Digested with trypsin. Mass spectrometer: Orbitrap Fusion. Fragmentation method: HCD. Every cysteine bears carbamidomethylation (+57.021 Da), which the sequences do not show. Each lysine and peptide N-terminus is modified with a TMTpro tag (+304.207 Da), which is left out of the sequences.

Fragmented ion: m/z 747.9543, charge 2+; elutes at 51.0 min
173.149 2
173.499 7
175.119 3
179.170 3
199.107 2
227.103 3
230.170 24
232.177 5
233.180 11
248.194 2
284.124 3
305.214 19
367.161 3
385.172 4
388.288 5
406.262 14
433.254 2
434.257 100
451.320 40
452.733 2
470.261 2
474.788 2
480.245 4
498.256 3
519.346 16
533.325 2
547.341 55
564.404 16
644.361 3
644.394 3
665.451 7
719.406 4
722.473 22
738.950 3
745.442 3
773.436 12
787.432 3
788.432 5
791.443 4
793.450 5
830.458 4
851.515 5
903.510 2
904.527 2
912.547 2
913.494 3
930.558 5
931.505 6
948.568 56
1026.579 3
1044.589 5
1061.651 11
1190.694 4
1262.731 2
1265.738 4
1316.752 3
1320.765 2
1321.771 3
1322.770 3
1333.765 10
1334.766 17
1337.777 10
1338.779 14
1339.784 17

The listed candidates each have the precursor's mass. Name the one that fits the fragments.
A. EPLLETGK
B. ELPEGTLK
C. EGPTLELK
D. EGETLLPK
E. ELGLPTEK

B. Count of matched b and y ions: 6 for A, 15 for B, 6 for C, 4 for D and 7 for E.

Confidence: firm
Ion assignments:
| m/z | ion |
|---|---|
| 451.320 | y1 |
| 564.404 | y2 |
| 665.451 | y3 |
| 722.473 | y4 |
| 851.515 | y5 |
| 948.568 | y6 |
| 474.788 | y6²⁺ |
| 1061.651 | y7 |
| 434.257 | b1 |
| 547.341 | b2 |
| 644.394 | b3 |
| 773.436 | b4 |
| 830.458 | b5 |
| 931.505 | b6 |
| 1044.589 | b7 |
| 930.558 | y6-H2O |
| 913.494 | b6-H2O |
| 1026.579 | b7-H2O |
| 406.262 | a1 |
| 519.346 | a2 |
| 745.442 | a4 |
| 903.510 | a6 |
| 738.950 | precursor-H2O²⁺ |
| 199.107 | int. PE-CO |
| 227.103 | int. PE |
| 284.124 | int. PEG |
| 385.172 | int. PEGT |
| 498.256 | int. PEGTL |
| 305.214 | tag ion |